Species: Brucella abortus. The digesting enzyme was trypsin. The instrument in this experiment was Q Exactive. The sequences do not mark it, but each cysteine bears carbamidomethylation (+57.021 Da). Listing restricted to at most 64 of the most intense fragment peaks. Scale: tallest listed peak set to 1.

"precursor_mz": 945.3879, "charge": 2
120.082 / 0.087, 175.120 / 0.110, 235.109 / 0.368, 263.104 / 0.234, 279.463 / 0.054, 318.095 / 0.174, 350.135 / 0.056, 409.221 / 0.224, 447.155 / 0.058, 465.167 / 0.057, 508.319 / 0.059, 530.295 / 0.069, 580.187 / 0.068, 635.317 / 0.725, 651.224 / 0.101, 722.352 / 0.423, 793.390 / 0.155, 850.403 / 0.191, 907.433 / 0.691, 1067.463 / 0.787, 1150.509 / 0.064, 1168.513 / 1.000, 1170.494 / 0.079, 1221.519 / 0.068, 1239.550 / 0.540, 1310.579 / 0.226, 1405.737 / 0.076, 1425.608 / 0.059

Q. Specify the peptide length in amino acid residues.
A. The peptide has 18 residues.

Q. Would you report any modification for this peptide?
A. Nope.

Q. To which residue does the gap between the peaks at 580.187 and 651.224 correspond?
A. It works out to 71.037, which fits alanine (A) (residue mass 71.037).

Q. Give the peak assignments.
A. 175.120 -> y1; 409.221 -> y3; 635.317 -> y5; 722.352 -> y6; 793.390 -> y7; 850.403 -> y8; 907.433 -> y9; 1067.463 -> y10; 1168.513 -> y11; 1239.550 -> y12; 1310.579 -> y13; 1425.608 -> y14; 263.104 -> b2; 350.135 -> b3; 465.167 -> b4; 580.187 -> b5; 651.224 -> b6; 1150.509 -> y11-H2O; 1221.519 -> y12-H2O; 447.155 -> b4-H2O; 235.109 -> a2; 318.095 -> int SDD; 120.082 -> Imm-F

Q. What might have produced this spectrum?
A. DFSDDAATCGGASPESFR
Match confidence: confident, 99%

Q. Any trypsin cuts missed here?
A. Missed sites: 0.